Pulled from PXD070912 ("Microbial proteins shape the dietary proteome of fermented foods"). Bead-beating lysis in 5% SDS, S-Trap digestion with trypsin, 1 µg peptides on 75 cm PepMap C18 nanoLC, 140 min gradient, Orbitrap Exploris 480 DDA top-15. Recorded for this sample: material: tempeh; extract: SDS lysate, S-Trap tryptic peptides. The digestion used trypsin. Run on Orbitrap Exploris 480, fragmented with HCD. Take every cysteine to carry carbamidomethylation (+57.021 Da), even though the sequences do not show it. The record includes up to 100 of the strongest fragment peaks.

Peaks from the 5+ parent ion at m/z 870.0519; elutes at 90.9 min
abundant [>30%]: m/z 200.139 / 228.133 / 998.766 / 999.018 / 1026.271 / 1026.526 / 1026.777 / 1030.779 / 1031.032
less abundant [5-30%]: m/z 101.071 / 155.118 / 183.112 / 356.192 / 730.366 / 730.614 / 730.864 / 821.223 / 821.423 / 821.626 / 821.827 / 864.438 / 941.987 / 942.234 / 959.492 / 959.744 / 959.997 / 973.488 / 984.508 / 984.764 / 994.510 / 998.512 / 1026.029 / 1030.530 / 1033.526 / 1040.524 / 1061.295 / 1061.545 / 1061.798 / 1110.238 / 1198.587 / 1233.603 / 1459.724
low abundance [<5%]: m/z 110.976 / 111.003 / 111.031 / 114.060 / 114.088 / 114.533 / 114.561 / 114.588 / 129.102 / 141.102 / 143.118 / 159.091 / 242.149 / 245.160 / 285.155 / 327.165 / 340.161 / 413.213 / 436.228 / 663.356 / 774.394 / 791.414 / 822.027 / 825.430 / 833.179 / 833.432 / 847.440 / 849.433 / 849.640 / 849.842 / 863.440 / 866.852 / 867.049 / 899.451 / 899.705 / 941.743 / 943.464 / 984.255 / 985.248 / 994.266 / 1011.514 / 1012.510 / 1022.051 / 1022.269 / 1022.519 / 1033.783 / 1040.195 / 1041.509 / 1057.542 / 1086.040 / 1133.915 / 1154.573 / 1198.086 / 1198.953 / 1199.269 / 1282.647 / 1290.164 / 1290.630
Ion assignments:
101.071 → Imm-Q
129.102 → y1-H2O+
159.091 → y3-H2O++
200.139 → a2+
228.133 → b2+
242.149 → int(AGL)
285.155 → int(QGV)
340.161 → int(PNQ)
356.192 → b3+
413.213 → b4+
436.228 → int(GLQH)
730.864 → y12++
821.423 → y7-NH3+
973.488 → y25+++
1012.510 → y17++
1040.195 → y27+++
1040.524 → y27+++ isotope
1086.040 → y18++
1110.238 → y29+++
1133.915 → y30+++
1154.573 → y19++
1198.086 → y20++
1198.587 → y32+++
1199.269 → b34+++
1233.603 → y21++
1290.164 → y22++
1459.724 → y25++
Possible peptides:
1) NIQGVAGLGHAPISLPNQLASHFGLQHQFTTCLSRYPTSK - 90%
Formula: C193H301N57O56S
Calculated monoisotopic mass: 4345.2178 Da
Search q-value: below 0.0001
Precursor neutral mass: 4345.223 Da